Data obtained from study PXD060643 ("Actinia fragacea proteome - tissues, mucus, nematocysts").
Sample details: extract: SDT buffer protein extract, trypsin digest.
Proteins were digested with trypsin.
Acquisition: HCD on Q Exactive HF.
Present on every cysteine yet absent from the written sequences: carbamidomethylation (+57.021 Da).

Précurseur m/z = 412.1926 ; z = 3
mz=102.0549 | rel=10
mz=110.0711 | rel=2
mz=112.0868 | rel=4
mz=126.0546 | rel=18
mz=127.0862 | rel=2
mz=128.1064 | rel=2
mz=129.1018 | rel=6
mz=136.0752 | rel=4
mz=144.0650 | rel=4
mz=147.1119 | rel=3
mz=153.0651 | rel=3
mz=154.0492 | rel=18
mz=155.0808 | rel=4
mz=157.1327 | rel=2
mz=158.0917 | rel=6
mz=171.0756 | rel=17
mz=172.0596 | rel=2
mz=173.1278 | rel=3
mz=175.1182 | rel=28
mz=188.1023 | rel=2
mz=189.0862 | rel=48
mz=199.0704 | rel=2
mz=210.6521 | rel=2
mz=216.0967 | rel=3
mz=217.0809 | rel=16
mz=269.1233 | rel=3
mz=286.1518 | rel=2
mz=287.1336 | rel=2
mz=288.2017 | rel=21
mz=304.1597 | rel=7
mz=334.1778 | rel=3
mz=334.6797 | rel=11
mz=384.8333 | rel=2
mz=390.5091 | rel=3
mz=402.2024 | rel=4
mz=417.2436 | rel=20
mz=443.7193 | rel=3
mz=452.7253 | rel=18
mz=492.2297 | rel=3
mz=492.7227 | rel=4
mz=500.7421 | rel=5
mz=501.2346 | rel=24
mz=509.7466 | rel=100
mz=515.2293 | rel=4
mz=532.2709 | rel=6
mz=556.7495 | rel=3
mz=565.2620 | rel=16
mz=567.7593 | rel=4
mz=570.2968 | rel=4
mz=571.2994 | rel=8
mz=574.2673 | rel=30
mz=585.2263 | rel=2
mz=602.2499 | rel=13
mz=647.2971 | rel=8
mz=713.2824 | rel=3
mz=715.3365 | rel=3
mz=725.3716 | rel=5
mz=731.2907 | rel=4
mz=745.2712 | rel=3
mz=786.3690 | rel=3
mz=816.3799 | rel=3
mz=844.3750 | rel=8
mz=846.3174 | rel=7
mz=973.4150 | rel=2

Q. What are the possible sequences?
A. SENTRDDLER (confident, 99%)

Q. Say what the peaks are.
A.
* 509.75 = y8++
* 189.09 = a2
* 574.27 = y9++
* 175.12 = y1
* 501.23 = y8-NH3++
* 417.24 = y3
* 452.73 = y7++
* 565.26 = y9-H2O++
* 217.08 = b2
* 102.05 = imm. E
* 647.30 = y5
* 304.16 = y2
* 532.27 = y4
* 158.09 = y1-NH3
* 500.74 = y8-H2O++
* 112.09 = imm. R-NH3
* 402.20 = y6++
* 786.37 = y6-NH3
* 216.10 = int. NT
* 443.72 = y7-H2O++
* 287.13 = y2-NH3
* 286.15 = y2-H2O
* 199.07 = b2-H2O
* 188.10 = int. NT-CO

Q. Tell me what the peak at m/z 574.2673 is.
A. That peak, m/z 574.2673, is y9++: the last 9 residues (ENTRDDLER), charge 2+.